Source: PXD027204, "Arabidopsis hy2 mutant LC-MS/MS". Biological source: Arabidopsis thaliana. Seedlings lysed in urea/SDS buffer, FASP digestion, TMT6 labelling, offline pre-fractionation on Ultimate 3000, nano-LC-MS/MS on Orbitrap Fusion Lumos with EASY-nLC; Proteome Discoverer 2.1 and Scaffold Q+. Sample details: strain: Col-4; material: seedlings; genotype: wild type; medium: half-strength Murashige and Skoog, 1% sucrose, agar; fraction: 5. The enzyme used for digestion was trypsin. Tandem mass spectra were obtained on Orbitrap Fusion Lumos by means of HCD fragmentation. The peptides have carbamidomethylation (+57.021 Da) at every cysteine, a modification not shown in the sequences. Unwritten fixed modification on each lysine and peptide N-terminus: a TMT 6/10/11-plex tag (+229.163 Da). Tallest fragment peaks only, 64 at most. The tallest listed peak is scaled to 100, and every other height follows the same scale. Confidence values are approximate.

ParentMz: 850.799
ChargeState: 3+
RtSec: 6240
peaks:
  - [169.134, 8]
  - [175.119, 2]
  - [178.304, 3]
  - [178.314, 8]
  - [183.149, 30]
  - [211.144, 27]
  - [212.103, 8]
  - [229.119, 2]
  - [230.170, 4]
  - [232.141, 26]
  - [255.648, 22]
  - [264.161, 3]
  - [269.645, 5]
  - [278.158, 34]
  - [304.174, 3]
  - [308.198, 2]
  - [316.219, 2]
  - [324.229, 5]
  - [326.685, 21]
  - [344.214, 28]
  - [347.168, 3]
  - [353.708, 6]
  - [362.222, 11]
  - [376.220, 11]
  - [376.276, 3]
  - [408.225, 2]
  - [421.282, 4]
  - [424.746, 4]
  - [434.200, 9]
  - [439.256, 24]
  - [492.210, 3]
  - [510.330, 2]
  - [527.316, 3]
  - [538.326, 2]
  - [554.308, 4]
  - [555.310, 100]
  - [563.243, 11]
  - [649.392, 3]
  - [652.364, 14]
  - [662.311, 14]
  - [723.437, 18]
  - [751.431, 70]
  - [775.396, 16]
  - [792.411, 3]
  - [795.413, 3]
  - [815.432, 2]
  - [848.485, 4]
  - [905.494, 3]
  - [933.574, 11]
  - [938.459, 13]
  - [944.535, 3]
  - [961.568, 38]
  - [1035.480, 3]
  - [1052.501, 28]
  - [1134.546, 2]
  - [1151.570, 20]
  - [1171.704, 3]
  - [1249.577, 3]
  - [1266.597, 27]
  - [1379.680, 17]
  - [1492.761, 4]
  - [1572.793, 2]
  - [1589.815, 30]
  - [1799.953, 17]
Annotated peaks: 175.119 y1 | 232.141 y2 | 347.168 y3 | 434.200 y4 | 563.243 y5 | 662.311 y6 | 775.396 y7 | 938.459 y8 | 1052.501 y9 | 1151.570 y10 | 1266.597 y11 | 1379.680 y12 | 1492.761 y13 | 1589.815 y14 | 795.413 y14 2+ | 1799.953 y16 | 344.214 b1 | 555.310 b3 | 652.364 b4 | 751.431 b5 | 848.485 b6 | 961.568 b7 | 1171.704 b9 | 1035.480 y9-NH3 | 1134.546 y10-NH3 | 1249.577 y11-NH3 | 1572.793 y14-NH3 | 944.535 b7-NH3 | 316.219 a1 | 527.316 a3 | 723.437 a5 | 933.574 a7 | 183.149 internal PI-CO | 211.144 internal PI | 212.103 internal PN | 229.119 internal ID | 308.198 internal PIP | 324.229 internal IPL | 408.225 internal PNPV | 421.282 internal PIPL | 439.256 internal PLID | 492.210 internal DVNY | 538.326 internal PLIDV | 649.392 internal PIPLID | 230.170 tag ion
Rank 1: NPNPVPIPLIDVNYLVESDGR
Confidence in the match: very high, 99%
Next best: n/a
Modified residues: only the fixed ones
Elemental formula: C112[13C]4H185N28[15N]O35
Calculated monoisotopic mass: 2549.3692 Da
Intensity explained: 81%
Residues the ladder does not order: P2-N3